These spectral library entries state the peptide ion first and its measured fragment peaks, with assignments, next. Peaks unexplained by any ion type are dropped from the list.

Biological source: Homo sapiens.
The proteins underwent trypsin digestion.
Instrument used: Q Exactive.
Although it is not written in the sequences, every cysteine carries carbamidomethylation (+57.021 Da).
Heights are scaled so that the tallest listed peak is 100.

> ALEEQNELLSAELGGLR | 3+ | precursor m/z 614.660
• 101.071/24 = imm. Q
• 102.056/44 = imm. E
• 157.133/49 = a2
• 175.119/56 = y1
• 185.129/21 = b2
• 402.247/100 = y4
• 515.330/51 = y5
• 644.371/41 = y6
• 715.407/58 = y7
• 802.449/87 = y8
• 814.356/21 = b7
• 915.527/21 = y9
• 927.436/18 = b8
Confidence: 0.99

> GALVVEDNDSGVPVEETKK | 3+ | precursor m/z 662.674
• 101.072/17 = a2
• 129.066/5 = b2
• 129.102/26 = y1-18
• 130.087/5 = y1-17
• 147.113/5 = y1
• 242.150/72 = b3
• 296.198/5 = int. VPV
• 309.155/11 = y5-17(2+)
• 313.224/16 = a4
• 341.221/22 = b4
• 344.147/5 = int. VED
• 376.256/6 = y3
• 415.736/21 = y7(2+)
• 634.341/12 = y5
• 684.354/6 = b7
• 709.341/5 = y13(2+)
• 733.412/10 = y6
• 773.864/5 = y14(2+)
• 823.389/12 = y15(2+)
• 823.896/17 = y15(2+) isotope
• 830.462/100 = y7
• 986.550/10 = y9
Confidence: 0.99

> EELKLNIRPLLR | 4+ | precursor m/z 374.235
• 102.056/10 = a1
• 158.093/3 = y1-17
• 175.119/33 = y1
• 241.082/10 = b2-18
• 249.671/5 = y4(2+)
• 288.202/7 = y2
• 327.724/8 = y5(2+)
• 384.268/26 = y6(2+)
• 412.614/6 = y10(3+)
• 412.947/7 = y10(3+) isotope
• 432.777/12 = y7-17(2+)
• 441.288/40 = y7(2+)
• 489.318/8 = y8-17(2+)
• 497.317/3 = int. LNIR
• 497.829/100 = y8(2+)
• 553.363/6 = y9-17(2+)
• 561.878/39 = y9(2+)
Confidence: 0.99

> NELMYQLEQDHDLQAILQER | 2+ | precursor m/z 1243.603
• 136.076/8 = imm. Y
• 175.119/30 = y1
• 244.093/63 = b2
• 304.161/11 = y2
• 329.181/13 = a3
• 357.177/100 = b3
• 432.221/33 = y3
• 488.216/36 = b4
• 545.304/50 = y4
• 651.289/11 = b5
• 658.391/9 = y5
• 729.422/30 = y6
• 909.955/11 = y15-17(2+)
• 970.561/34 = y8
• 999.993/24 = y16(2+)
• 1065.511/13 = y17(2+)
• 1085.582/27 = y9
• 1222.642/26 = y10
• 1235.074/28 = parent-17(2+)
• 1337.675/25 = y11
• 1465.717/32 = y12
• 1594.763/23 = y13
• 1707.835/29 = y14
Confidence: 0.99

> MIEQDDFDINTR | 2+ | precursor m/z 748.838
• 101.072/9 = imm. Q
• 102.055/12 = imm. E
• 104.054/11 = imm. M
• 120.081/74 = imm. F
• 175.119/16 = y1
• 217.137/100 = a2
• 245.132/16 = b2
• 390.209/15 = y3
• 618.319/10 = y5
• 995.440/13 = y8
Confidence: 0.99